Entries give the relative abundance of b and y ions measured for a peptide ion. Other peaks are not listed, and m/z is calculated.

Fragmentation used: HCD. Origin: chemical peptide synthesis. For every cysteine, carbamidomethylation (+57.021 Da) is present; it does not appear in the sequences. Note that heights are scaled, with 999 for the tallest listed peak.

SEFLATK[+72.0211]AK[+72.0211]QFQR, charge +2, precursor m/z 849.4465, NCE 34
```
  (175.119 596) <y1>
  (217.082 899) <b2>
  (303.178 142) <y2>
  (364.150 765) <b3>
  (450.246 242) <y3>
  (477.234 89) <b4>
  (578.305 217) <y4>
  (778.421 505) <y5>
  (849.458 926) <y6>
  (1049.574 533) <y7>
  (1150.621 923) <y8>
  (1221.659 999) <y9>
  (1334.743 269) <y10>
```

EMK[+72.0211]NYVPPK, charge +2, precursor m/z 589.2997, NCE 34
```
  (147.113 81) <y1>
  (244.166 291) <y2>
  (261.090 9) <b2>
  (341.218 999) <y3>
  (440.287 35) <y4>
  (459.258 5) <y7++>
  (461.206 35) <b3>
  (575.249 9) <b4>
  (603.350 18) <y5>
  (717.393 64) <y6>
  (738.313 26) <b5>
  (837.381 6) <b6>
  (917.509 45) <y7>
```

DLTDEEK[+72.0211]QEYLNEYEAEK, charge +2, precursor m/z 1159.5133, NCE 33
```
  (147.113 387) <y1>
  (229.118 707) <b2>
  (276.155 180) <y2>
  (330.166 444) <b3>
  (347.193 906) <y3>
  (445.193 249) <b4>
  (476.235 617) <y4>
  (574.235 440) <b5>
  (639.298 839) <y5>
  (703.278 200) <b6>
  (768.341 424) <y6>
  (882.384 999) <y7>
  (995.468 779) <y8>
  (1158.531 724) <y9>
  (1287.574 810) <y10>
  (1415.633 424) <y11>
  (1615.749 319) <y12>
```

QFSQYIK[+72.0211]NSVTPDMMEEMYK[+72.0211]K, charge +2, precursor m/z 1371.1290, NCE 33
```
  (147.113 100) <y1>
  (347.229 297) <y2>
  (363.166 211) <b3>
  (510.292 197) <y3>
  (641.333 175) <y4>
  (770.375 122) <y5>
  (899.418 193) <y6>
  (1030.458 94) <y7>
  (1161.499 137) <y8>
  (1373.579 999) <y10>
  (1474.626 788) <y11>
  (1573.695 188) <y12>
  (1660.727 138) <y13>
  (1774.770 131) <y14>
  (1974.886 114) <y15>
```